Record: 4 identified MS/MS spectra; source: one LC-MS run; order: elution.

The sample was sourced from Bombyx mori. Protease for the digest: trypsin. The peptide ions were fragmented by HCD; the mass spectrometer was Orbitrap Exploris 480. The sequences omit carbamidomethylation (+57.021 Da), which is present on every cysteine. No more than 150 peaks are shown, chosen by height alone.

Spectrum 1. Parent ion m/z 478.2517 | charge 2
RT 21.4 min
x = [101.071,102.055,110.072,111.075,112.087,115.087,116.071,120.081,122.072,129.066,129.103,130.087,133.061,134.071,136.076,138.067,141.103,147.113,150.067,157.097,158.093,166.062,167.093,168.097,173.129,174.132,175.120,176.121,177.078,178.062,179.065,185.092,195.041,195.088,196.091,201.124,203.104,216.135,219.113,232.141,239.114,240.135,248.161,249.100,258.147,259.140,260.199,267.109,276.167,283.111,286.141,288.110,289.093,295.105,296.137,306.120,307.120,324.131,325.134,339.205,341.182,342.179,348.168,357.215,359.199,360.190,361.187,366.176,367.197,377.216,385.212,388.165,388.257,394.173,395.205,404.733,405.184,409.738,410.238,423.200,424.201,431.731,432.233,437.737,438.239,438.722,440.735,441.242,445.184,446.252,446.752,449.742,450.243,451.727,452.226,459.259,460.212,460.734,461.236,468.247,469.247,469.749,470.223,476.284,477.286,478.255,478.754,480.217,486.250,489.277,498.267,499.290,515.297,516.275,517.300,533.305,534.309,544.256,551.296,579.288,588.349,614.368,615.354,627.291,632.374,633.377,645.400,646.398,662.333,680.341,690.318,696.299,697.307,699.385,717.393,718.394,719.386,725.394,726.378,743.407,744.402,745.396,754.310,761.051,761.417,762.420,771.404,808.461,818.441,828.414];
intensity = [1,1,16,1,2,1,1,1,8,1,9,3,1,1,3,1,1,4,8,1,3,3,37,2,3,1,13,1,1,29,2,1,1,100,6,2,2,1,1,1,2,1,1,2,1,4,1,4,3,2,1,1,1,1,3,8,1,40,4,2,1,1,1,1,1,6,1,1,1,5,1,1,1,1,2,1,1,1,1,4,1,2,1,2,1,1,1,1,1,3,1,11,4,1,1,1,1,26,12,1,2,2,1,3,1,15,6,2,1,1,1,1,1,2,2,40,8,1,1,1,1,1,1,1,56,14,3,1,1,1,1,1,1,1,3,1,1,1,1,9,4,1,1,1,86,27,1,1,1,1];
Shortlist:
#1 GHEVGVTTR 99%
Molecular formula: C39H66N14O14
Error: +0.6 ppm
Explained intensity: 78%
Bonds covered: 8 of 8
Protein match: Adenylosuccinate synthetase (A0A8R2R9Y5)
Peak assignments: 175.12 y1, 276.17 y2, 377.22 y3, 476.28 y4, 533.31 y5, 632.37 y6, 761.42 y7, 449.74 y8 2+, 195.09 b2, 324.13 b3, 423.20 b4, 480.22 b5, 579.29 b6, 680.34 b7, 158.09 y1-NH3, 259.14 y2-NH3, 360.19 y3-NH3, 459.26 y4-NH3, 515.30 y5-H2O, 516.28 y5-NH3, 614.37 y6-H2O, 743.41 y7-H2O, 440.74 y8-H2O 2+, 177.08 b2-H2O, 306.12 b3-H2O, 662.33 b7-H2O, 167.09 a2, 296.14 a3, 395.21 a4, 452.23 a5, 551.30 a6, 469.25 parent-H2O 2+, 478.26 parent 2+, 129.10 VG-CO internal, 157.10 VG internal, 173.13 VT-CO internal, 185.09 TT-H2O internal, 201.12 VT internal, 203.10 TT internal, 239.11 HE-CO internal, 240.14 GVT-H2O internal, 249.10 HE-H2O internal, 258.15 GVT internal, 267.11 HE internal, 286.14 EVG internal, 348.17 HEV-H2O internal, 357.22 VGVT internal, 366.18 HEV internal, 385.21 EVGV internal, 102.06 imm. E, 110.07 imm. H, 112.09 imm. R-NH3, 111.08 imm. H 13C, 168.10 a2 13C, 174.13 VT-CO internal 13C, 176.12 y1 13C, 196.09 b2 13C, 307.12 b3-H2O 13C, 325.13 b3 13C, 424.20 b4 13C, 450.24 y8 2+ 13C, 469.75 parent-H2O 2+ 13C, 477.29 y4 13C, 478.75 parent 2+ 13C, 534.31 y5 13C, 633.38 y6 13C, 762.42 y7 13C

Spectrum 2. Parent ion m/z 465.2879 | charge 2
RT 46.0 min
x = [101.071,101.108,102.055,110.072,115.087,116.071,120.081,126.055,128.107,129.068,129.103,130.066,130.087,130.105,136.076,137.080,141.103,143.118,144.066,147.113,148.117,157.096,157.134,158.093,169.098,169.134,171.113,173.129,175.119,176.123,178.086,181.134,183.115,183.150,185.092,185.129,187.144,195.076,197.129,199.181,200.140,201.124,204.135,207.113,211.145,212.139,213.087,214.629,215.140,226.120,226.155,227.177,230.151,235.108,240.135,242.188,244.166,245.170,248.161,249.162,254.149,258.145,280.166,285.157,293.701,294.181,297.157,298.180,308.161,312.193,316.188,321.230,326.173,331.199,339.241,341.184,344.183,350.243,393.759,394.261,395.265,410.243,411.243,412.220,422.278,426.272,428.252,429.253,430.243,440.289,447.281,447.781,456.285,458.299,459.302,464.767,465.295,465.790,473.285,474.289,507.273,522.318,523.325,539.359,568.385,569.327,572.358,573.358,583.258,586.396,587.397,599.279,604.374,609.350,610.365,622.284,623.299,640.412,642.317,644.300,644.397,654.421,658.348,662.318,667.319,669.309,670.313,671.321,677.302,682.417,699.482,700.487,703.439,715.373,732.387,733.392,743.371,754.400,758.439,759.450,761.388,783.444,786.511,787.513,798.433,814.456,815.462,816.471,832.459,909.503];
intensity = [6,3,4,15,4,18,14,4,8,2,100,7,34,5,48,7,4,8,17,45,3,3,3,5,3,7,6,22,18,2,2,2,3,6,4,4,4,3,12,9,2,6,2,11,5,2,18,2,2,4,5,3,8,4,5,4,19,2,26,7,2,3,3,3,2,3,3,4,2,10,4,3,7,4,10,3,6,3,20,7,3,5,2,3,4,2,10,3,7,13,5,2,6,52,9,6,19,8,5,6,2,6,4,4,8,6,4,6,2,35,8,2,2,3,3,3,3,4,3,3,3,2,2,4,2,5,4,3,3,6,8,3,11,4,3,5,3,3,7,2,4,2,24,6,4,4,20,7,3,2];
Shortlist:
#1 (ac)-TSIKPITK 99%
Molecular formula: C42H76N10O13
Error: +2.1 ppm
Explained intensity: 46%
Bonds covered: 7 of 7
Peak assignments: 147.11 y1, 248.16 y2, 458.30 y4, 586.40 y5, 293.70 y5 2+, 699.48 y6, 350.24 y6 2+, 786.51 y7, 393.76 y7 2+, 144.07 b1, 344.18 b3, 569.33 b5, 682.42 b6, 129.10 y1-H2O, 130.09 y1-NH3, 230.15 y2-H2O, 440.29 y4-H2O, 568.39 y5-H2O, 213.09 b2-H2O, 326.17 b3-H2O, 116.07 a1, 316.19 a3, 654.42 a6, 456.29 parent-H2O 2+, 294.18 PIT-H2O internal, 312.19 PIT internal, 339.24 IKP internal, 426.27 SIKP internal, 101.11 imm. K, 130.11 y1-H2O 13C, 148.12 y1 13C, 394.26 y7 2+ 13C, 459.30 y4 13C, 587.40 y5 13C, 700.49 y6 13C, 787.51 y7 13C

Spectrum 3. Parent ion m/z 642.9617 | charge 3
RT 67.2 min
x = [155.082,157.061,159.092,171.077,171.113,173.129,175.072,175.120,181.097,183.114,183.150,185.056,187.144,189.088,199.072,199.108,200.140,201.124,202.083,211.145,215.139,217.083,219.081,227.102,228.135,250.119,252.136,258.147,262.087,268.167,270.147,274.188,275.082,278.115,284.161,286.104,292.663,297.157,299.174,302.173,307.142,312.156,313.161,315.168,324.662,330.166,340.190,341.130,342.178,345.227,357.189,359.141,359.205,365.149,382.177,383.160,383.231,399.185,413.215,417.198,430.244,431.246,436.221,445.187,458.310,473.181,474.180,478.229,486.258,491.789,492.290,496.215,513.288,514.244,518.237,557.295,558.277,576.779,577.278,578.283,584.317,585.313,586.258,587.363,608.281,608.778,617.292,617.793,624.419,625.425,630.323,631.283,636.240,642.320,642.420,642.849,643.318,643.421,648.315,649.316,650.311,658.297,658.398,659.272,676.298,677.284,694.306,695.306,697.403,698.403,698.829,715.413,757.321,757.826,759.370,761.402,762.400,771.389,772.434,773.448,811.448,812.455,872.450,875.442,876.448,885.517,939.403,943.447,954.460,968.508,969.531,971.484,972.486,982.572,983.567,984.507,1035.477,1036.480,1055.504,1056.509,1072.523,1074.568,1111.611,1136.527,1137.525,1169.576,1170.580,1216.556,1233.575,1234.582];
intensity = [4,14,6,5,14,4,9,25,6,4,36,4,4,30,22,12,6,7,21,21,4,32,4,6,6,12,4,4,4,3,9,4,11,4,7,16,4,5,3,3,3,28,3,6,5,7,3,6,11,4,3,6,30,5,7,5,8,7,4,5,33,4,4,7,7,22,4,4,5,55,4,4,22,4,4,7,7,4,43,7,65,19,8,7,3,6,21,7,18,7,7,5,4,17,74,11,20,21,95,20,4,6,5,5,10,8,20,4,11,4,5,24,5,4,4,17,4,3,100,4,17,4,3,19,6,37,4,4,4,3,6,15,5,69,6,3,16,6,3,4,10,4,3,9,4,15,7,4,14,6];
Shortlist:
#1 DTLSNYPTCNIAM(ox)APSR 99%
Molecular formula: C79H127N23O29S2
Error: +1.1 ppm
Explained intensity: 45%
Bonds covered: 14 of 16
Protein match: Transferrin (692564, O97158)
Peak assignments: 175.12 y1, 359.21 y3, 430.24 y4, 577.28 y5, 648.32 y6, 324.66 y6 2+, 761.40 y7, 875.44 y8, 1035.48 y9, 518.24 y9 2+, 1136.53 y10, 1233.58 y11, 617.29 y11 2+, 698.83 y12 2+, 217.08 b2, 330.17 b3, 417.20 b4, 694.31 b6, 342.18 y3-NH3, 413.22 y4-NH3, 584.32 y6-CH4SO, 631.28 y6-NH3, 292.66 y6-CH4SO 2+, 697.40 y7-CH4SO, 811.45 y8-CH4SO, 1072.52 y10-CH4SO, 1169.58 y11-CH4SO, 1216.56 y11-NH3, 608.28 y11-H2O 2+, 608.78 y11-NH3 2+, 199.07 b2-H2O, 312.16 b3-H2O, 399.19 b4-H2O, 676.30 b6-H2O, 677.28 b6-NH3, 189.09 a2, 302.17 a3, 297.16 LSN-H2O internal, 299.17 NIA internal, 315.17 LSN internal, 341.13 PTC-H2O internal, 359.14 PTC internal, 365.15 SNY internal, 473.18 PTCN internal, 478.23 LSNY internal, 313.16 b3-H2O 13C, 431.25 y4 13C, 474.18 PTCN internal 13C, 578.28 y5 13C, 617.79 y11 2+ 13C, 649.32 y6 13C, 695.31 b6 13C, 698.40 y7-CH4SO 13C, 762.40 y7 13C, 812.46 y8-CH4SO 13C, 876.45 y8 13C, 1036.48 y9 13C, 1137.53 y10 13C, 1170.58 y11-CH4SO 13C, 1234.58 y11 13C
Probably co-isolated: SSEPLGGAELAVR [z=2] - 175.07 b2, 274.19 y2, 345.23 y3, 458.31 y4, 715.41 y7, 772.43 y8, 885.52 y9, 982.57 y10, 1111.61 y11

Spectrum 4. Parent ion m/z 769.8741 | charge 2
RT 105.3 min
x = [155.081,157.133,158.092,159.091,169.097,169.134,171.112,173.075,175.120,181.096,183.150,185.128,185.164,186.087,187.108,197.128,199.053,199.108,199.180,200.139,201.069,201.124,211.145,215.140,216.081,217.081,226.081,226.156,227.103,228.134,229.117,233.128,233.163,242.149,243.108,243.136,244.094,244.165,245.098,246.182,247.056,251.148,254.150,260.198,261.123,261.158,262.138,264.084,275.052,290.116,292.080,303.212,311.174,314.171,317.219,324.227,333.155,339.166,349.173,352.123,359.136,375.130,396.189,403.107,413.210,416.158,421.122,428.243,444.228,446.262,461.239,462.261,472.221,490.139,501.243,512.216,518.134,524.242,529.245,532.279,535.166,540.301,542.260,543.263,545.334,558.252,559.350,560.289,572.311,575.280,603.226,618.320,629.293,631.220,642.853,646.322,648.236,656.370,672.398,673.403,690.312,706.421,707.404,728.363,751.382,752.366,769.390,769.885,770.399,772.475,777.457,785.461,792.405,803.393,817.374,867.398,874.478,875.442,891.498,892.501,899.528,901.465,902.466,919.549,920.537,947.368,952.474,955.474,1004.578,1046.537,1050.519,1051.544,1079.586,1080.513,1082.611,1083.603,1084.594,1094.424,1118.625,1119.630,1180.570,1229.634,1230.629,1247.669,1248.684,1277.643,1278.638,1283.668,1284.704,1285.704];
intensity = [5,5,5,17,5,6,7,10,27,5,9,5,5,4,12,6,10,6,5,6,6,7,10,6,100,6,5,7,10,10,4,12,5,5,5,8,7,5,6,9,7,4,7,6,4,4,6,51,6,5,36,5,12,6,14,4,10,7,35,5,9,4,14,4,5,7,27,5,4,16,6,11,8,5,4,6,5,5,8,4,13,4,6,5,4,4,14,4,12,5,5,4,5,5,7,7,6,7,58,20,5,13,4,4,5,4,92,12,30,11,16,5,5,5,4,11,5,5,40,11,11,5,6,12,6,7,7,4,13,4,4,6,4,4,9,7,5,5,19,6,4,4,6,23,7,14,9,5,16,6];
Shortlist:
#1 CMENINAFLEAVK 99%
Molecular formula: C66H107N17O21S2
Error: +4.4 ppm
Explained intensity: 24%
Bonds covered: 10 of 12
Protein match: Calponin-homology (CH) domain-containing protein (101735683, A0A8R2AJV9)
Peak assignments: 246.18 y2, 317.22 y3, 446.26 y4, 559.35 y5, 706.42 y6, 777.46 y7, 891.50 y8, 1004.58 y9, 1118.63 y10, 1247.67 y11, 292.08 b2, 421.12 b3, 535.17 b4, 874.48 y8-NH3, 518.13 b4-NH3, 631.22 b5-NH3, 264.08 a2, 314.17 LEA internal, 333.16 NAF internal, 461.24 AFLE internal, 892.50 y8 13C, 1119.63 y10 13C